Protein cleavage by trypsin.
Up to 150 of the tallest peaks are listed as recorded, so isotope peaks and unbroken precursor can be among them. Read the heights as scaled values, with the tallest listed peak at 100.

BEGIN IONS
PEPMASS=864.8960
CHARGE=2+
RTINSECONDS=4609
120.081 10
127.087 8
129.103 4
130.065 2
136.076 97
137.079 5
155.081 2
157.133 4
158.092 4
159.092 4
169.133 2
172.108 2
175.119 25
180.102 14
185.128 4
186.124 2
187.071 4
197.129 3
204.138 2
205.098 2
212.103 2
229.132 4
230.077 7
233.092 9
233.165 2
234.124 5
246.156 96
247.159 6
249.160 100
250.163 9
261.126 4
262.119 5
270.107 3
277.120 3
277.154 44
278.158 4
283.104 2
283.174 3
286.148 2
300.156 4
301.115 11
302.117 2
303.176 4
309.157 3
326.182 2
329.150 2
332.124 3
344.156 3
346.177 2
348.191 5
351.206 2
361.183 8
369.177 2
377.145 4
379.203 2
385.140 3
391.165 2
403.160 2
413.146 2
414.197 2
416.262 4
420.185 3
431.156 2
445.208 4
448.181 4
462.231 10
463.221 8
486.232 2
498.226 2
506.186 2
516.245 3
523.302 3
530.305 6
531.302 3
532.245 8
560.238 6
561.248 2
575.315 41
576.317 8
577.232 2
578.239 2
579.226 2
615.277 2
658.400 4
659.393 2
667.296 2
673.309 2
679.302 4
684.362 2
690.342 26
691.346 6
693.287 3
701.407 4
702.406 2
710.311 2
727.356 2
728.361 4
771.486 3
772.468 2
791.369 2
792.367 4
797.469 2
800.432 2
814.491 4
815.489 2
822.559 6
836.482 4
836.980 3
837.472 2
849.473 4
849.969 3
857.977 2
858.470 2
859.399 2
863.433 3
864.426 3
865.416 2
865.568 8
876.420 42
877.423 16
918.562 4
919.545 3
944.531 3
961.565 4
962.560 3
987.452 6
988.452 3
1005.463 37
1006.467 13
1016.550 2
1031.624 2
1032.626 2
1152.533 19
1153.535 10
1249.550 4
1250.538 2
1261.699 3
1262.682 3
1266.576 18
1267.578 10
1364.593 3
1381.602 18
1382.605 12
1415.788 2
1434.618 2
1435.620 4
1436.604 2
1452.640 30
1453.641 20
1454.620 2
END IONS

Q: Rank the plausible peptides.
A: YLADNFEWDLTDAR
Est. probability: 99%
Lower-ranked matches: none in contention

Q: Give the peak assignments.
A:
249.160  a2
136.076  imm(Y)
246.156  y2
277.154  b2
876.420  y7
575.315  y5
1005.463  y8
1452.640  y12
690.342  y6
175.119  y1
1453.641  y12 13C
1152.533  y9
1381.602  y11
1266.576  y10
877.423  y7 13C
1006.467  y8 13C
1382.605  y11 13C
301.115  int. ADN
1153.535  y9 13C
120.081  imm(F)
462.231  y4
1267.578  y10 13C
250.163  a2 13C
361.183  y3
576.317  y5 13C
463.221  b4
230.077  int. DN
560.238  b5-17
987.452  y8-18
247.159  y2 13C
691.346  y6 13C
262.119  int. NF
234.124  int. NF-28
137.079  imm(Y) 13C
348.191  b3
278.158  b2 13C
185.128  int. LA
445.208  b4-18
377.145  int. DNF
187.071  int. AD
158.092  y1-17
448.181  int. ADNF
1435.620  y12-17
229.132  y2-17
159.092  imm(W)
300.156  int. LAD
157.133  int. LA-28
1249.550  b10-18
277.120  int. FE
516.245  int. WDLT
344.156  y3-17
988.452  y8-18 13C
302.117  int. ADN 13C
1434.618  y12-18
859.399  y7-17
673.309  y6-17
391.165  int. NFE
1250.538  b10-17
431.156  int. EWD
506.186  int. DNFE
413.146  int. EWD-18
414.197  int. LADN

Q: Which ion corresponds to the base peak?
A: Peak m/z 249.160 -> a2: the first 2 residues (YL), charge 1+, minus CO.

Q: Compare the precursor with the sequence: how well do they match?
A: From the calculated m/z, 864.8968, an error of -1.0 ppm follows.